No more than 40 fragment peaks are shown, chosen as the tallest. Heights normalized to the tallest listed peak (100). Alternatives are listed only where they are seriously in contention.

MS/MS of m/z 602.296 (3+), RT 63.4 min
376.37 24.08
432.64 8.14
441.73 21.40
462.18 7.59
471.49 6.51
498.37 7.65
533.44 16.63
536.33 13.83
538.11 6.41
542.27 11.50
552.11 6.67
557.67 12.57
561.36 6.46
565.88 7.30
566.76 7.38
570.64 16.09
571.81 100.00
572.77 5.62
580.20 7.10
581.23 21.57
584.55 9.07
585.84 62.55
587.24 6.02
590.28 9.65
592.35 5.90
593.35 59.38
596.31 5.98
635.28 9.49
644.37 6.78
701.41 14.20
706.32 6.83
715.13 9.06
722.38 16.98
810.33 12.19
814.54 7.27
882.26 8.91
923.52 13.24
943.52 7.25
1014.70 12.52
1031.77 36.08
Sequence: C[Carbamidomethyl]HALVGTALC[Carbamidomethyl]EGC[Carbamidomethyl]K[TMT6plex]
ID confidence: high
Next best: -
PTMs: carbamidomethylation on C1, carbamidomethylation on C10, carbamidomethylation on C13 and a TMT 6/10/11-plex tag on K14
Chemical formula: C71[13C]4H126N21[15N]O23S3
Calculated monoisotopic mass: 1803.8633 Da
Intensity explained: 42%
Source protein: HECT E3 ubiquitin ligase (PAPYR_11101, A0ABQ8U8Q8)
Position in protein: 1238-1251
Precursor neutral mass: 1803.866 Da
Order not shown by the fragments: C1-V5, T7-A8
Fragment assignments:
376.37 24.08 y1
432.64 8.14 n/a
441.73 21.40 y5++
462.18 7.59 b9++
471.49 6.51 n/a
498.37 7.65 y6++
533.44 16.63 b10-H2O++
536.33 13.83 y2
538.11 6.41 n/a
542.27 11.50 b10++
552.11 6.67 n/a
557.67 12.57 n/a
561.36 6.46 n/a
565.88 7.30 n/a
566.76 7.38 n/a
570.64 16.09 n/a
571.81 100.00 n/a
572.77 5.62 n/a
580.20 7.10 n/a
581.23 21.57 b5
584.55 9.07 y8++
585.84 62.55 n/a
587.24 6.02 n/a
590.28 9.65 n/a
592.35 5.90 n/a
593.35 59.38 y3
596.31 5.98 precursor-H2O+++
635.28 9.49 b12++
644.37 6.78 n/a
701.41 14.20 n/a
706.32 6.83 b13-H2O++
715.13 9.06 b13++
722.38 16.98 y4
810.33 12.19 b8
814.54 7.27 n/a
882.26 8.91 n/a
923.52 13.24 b9
943.52 7.25 n/a
1014.70 12.52 n/a
1031.77 36.08 n/a

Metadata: The origin of the sample is Paratrimastix pyriformis. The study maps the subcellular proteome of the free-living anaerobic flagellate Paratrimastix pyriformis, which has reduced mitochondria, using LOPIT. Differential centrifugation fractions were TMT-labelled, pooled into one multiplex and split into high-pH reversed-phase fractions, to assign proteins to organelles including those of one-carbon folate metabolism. Experimental condition: material: cells; tmt channels: differential centrifugation subcellular fractions (LOPIT). The peptides result from digestion with trypsin. Setup: Orbitrap Fusion, CID. Fragment m/z values are accurate only to about 0.5.